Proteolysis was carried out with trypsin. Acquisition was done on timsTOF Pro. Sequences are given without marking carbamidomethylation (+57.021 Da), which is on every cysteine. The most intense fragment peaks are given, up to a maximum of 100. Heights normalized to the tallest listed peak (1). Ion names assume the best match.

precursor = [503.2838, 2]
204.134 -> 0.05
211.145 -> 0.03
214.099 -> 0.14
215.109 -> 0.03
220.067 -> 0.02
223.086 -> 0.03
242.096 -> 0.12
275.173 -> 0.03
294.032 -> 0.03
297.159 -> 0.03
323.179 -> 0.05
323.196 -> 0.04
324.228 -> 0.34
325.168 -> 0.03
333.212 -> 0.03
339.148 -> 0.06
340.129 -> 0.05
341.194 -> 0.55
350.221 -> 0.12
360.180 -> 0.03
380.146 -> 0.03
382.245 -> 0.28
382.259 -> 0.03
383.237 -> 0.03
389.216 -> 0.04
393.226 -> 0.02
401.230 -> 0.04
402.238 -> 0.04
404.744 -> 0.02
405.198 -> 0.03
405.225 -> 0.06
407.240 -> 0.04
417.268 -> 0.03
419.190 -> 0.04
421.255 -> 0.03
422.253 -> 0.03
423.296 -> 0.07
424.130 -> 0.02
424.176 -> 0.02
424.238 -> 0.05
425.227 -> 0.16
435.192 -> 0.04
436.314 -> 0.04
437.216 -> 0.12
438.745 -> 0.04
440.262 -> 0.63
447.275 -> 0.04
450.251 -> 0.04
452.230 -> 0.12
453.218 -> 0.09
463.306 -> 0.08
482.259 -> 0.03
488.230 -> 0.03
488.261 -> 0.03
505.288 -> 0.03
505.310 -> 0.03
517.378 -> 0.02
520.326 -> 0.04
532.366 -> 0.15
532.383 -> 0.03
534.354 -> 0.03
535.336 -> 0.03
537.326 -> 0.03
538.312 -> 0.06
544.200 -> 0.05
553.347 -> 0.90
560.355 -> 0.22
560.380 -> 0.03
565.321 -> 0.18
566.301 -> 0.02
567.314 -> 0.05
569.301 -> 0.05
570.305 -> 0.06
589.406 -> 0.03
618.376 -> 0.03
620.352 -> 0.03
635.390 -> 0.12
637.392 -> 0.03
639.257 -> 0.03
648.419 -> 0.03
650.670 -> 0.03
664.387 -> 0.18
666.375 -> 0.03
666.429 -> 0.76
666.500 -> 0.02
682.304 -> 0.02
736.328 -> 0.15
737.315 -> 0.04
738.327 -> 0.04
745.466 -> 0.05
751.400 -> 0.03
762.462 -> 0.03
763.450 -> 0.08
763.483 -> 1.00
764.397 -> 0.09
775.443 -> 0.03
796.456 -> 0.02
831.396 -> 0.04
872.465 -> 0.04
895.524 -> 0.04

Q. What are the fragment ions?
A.
| m/z | ion |
|---|---|
| 204.134 | y2 |
| 211.145 | internal PI |
| 324.228 | internal PII |
| 340.129 | b3 |
| 341.194 | y3 |
| 350.221 | internal IVH |
| 382.245 | y7^2+ |
| 407.240 | internal IVHG |
| 422.253 | y4-H2O |
| 423.296 | internal PIIV |
| 440.262 | y4 |
| 453.218 | b4 |
| 463.306 | internal IIVH |
| 553.347 | y5 |
| 560.355 | internal PIIVH |
| 566.301 | b5 |
| 666.429 | y6 |
| 763.483 | y7 |

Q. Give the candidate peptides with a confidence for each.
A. {"(pyro)-QMPIIVHGK": "firm, 99%"}